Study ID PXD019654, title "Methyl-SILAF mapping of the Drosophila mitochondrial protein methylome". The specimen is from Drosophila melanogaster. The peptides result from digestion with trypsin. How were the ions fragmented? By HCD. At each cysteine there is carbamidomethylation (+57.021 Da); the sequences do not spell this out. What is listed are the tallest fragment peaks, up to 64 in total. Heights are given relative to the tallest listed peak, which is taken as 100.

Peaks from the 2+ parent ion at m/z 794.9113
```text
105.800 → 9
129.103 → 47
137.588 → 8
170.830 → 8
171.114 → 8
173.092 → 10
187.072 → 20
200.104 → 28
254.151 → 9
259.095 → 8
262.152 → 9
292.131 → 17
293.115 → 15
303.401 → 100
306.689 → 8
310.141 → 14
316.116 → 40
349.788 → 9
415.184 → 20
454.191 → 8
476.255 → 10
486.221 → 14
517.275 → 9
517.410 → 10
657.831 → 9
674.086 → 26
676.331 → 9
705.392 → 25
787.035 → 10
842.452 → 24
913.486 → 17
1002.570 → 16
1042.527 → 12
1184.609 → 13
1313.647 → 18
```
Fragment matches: 262.152 [y2]; 476.255 [b4]; 676.331 [b6]; 705.392 [y7]; 842.452 [y8]; 913.486 [y9]; 1042.527 [y10]; 1184.609 [y12]; 1313.647 [y13]
Rank 1: KFEAAEAHSSGLVSR (99%)
PTMs: none | Chemical formula: C68H109N21O23 | Error: +4.7 ppm | Backbone bonds with an ion: 8 of 14 | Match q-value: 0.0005 | Organism: Drosophila melanogaster | Observed mass: 1587.808 Da